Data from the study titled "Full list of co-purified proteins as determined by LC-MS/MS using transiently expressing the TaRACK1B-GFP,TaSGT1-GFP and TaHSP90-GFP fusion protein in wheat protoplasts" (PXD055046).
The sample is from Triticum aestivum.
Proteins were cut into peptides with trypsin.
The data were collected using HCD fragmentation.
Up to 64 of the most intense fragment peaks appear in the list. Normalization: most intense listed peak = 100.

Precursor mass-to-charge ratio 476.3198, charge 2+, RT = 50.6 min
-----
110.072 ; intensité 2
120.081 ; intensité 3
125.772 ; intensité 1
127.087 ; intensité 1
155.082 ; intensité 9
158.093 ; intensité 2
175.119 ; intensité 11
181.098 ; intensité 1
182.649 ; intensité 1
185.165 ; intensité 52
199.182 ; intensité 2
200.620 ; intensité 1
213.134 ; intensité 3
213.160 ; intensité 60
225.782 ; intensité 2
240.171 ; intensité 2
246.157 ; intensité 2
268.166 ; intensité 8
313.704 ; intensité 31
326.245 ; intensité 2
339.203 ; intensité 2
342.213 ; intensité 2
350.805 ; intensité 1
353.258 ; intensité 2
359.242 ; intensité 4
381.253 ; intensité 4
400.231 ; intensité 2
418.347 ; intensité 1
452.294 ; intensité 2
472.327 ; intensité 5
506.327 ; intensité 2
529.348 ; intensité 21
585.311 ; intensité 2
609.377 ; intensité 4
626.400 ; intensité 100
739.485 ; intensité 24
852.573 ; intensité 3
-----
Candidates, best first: {"VLLPGILAR": "confident, 99%"}
Formula: C45H82N12O10; Mass error: -2.8 ppm; Matched intensity: 91%; Bond coverage: 8 of 8; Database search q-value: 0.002
Explained peaks: y1 175.119, y2 246.157, y3 359.242, y4 472.327, y5 529.348, y6 626.400, y6++ 313.704, y7 739.485, y8 852.573, b2 213.160, b3 326.245, y1-NH3 158.093, y3-NH3 342.213, y6-NH3 609.377, a2 185.165, internal PG-CO 127.087, internal PG 155.082, internal LPG 268.166, internal LLPG 381.253